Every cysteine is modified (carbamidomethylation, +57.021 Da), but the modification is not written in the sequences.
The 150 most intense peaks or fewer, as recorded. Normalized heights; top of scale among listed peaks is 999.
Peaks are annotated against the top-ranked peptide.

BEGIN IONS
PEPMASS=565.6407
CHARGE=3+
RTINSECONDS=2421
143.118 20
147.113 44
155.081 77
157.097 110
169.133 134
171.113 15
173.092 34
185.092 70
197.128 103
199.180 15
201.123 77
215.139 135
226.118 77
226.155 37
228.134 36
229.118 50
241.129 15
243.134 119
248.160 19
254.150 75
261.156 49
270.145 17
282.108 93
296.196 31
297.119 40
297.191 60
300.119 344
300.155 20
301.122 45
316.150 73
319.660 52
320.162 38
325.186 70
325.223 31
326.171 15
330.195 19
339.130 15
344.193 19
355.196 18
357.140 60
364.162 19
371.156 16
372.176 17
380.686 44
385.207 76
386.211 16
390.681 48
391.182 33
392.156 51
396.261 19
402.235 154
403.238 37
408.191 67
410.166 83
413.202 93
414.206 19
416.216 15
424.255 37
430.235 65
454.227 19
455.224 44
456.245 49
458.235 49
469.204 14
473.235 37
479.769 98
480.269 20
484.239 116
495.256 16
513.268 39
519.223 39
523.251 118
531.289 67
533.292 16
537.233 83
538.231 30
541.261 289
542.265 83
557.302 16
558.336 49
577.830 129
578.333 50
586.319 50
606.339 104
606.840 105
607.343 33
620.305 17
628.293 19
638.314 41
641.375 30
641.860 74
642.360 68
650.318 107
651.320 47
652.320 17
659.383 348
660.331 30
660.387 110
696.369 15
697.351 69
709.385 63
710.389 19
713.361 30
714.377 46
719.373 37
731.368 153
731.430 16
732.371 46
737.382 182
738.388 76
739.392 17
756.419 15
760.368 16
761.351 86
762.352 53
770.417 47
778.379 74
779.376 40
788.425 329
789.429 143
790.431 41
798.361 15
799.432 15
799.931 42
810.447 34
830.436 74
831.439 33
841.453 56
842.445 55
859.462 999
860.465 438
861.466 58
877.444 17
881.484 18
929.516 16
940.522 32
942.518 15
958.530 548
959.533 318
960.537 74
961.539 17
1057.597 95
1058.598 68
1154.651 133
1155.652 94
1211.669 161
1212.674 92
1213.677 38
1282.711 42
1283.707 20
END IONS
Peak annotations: y1 +K 147.113 | y2 +T 248.160 | y4 +PG 402.235 | y5 +R 558.336 | y6 +T 659.383 | y6^2 330.195 | y7 +E 788.425 | y8 +A 859.462 | y8^2 430.235 | y9 +V 958.530 | y9^2 479.769 | y10 +V 1057.597 | y11 +P 1154.651 | y11^2 577.830 | y12 +G 1211.669 | y12^2 606.339 | y13 +A 1282.711 | y13^2 641.860 | y16^2 +SDL 799.432 | y16^3 533.292 | b2 +PS 185.092 | b3 +D 300.119 | b4 +L 413.202 | b5 +A 484.239 | b6 +G 541.261 | b7 +P 638.314 | b8 +V 737.382 | y4-17 385.207 | y6-18 641.375 | y7-18 770.417 | y8-18 841.453 | y9-18 940.522 | b3-18 282.108 | b6-18 523.251 | b7-18 620.305 | b8-18 719.373 | a2 157.097 | a5 456.245 | a6 513.268 | a8 709.385 | int. VA-28 143.118 | int. GP 155.081 | int. PV-28 169.133 | int. VA 171.113 | int. PV 197.128 | int. DL-28 201.123 | int. AGP 226.118 | int. DL 229.118 | int. GPV 254.150 | int. PVV 296.196 | int. DLA 300.155 | int. SDL 316.150 | int. AGPV 325.186 | int. AETR 458.235 | b3 iso1 301.122 | y4-17 iso1 386.211 | y4 iso1 403.238 | b4 iso1 414.206 | y9^2 iso1 480.269 | b6 iso1 542.265 | y11^2 iso1 578.333 | y12^2 iso1 606.840 | y12^2 iso2 607.343 | y13^2 iso1 642.360 | y6 iso1 660.387 | a8 iso1 710.389 | b8 iso1 738.388 | b8 iso2 739.392 | y7 iso1 789.429 | y7 iso2 790.431 | y8 iso1 860.465 | y8 iso2 861.466 | y9 iso1 959.533 | y9 iso2 960.537 | y9 iso3 961.539 | y10 iso1 1058.598 | y11 iso1 1155.652 | y12 iso1 1212.674 | y12 iso2 1213.677 | y13 iso1 1283.707
Candidates:
#1 PSDLAGPVVAETRPGTK | confident
Share of listed intensity explained: 74%
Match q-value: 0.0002
Organism: Mus musculus
Observed mass: 1693.900 Da

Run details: The sample material stems from Mus musculus. Experimental condition: material: soleus muscle fiber sarcoplasm, laser-microdissected; extract: tryptic digest. The digesting enzyme was trypsin. The data come from Q Exactive.